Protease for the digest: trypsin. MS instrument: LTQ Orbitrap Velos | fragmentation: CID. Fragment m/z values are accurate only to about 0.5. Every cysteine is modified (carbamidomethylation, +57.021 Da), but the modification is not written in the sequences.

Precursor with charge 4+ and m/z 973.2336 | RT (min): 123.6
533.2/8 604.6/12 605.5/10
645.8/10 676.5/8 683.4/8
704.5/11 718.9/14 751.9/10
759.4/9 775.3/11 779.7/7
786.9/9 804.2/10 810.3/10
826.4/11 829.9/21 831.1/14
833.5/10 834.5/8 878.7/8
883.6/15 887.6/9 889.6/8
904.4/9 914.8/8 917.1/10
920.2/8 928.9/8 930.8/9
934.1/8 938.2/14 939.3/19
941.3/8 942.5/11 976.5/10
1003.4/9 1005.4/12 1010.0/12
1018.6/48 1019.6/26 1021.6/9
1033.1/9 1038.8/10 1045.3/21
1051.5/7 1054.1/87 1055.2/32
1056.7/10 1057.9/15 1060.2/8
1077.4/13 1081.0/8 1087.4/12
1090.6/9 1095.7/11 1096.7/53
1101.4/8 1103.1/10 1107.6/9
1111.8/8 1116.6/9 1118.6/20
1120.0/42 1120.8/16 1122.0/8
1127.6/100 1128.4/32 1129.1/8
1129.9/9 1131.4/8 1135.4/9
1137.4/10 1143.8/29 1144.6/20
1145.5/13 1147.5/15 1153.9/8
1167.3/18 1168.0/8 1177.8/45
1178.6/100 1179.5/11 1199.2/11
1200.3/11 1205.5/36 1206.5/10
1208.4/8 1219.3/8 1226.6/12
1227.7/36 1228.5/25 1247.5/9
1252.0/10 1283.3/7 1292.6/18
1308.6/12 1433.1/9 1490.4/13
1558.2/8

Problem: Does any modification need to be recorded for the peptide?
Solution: Yes, the peptide carries a heavy SILAC label on K9, a heavy SILAC label on K34 and a heavy SILAC label on K36.

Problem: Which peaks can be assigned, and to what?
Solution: 889.6 is y8, 976.5 is y9 +S, 1226.6 is y11 +HI, 887.6 is y16++, 1018.6 is y18++ +DF, 1054.1 is y19++ +A, 1127.6 is y20++ +F, 1177.8 is y21++ +T, 1227.7 is y22++ +V, 1490.4 is y27++, 1096.7 is y30+++ +GNK[Label:13C(6)15N(2)], 1120.0 is y31+++ +A, 1205.5 is y34+++ +NAA, 533.2 is b5, 1137.4 is b11, 718.9 is b14++ +AVE, 1116.6 is b21++, 1283.3 is y23-H2O++, 775.3 is b8 or y7, 1558.2 is b29++ or y28++

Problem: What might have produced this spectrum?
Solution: FENAAAGNK[Label:13C(6)15N(2)]PEAVEVTFADFDGVLYHISNPNGDK[Label:13C(6)15N(2)]TK[Label:13C(6)15N(2)]
Reliability: almost certain, 99%

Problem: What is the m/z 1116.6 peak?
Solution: What appears at m/z 1116.6 is b21++, namely the first 21 residues (FENAAAGNKPEAVEVTFADFD), charge 2+.

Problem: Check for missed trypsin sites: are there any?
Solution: No missed sites.

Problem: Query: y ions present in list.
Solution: y8, y9, y11, y16, y18, y19, y20, y21, y22, y27, y30, y31 and y34.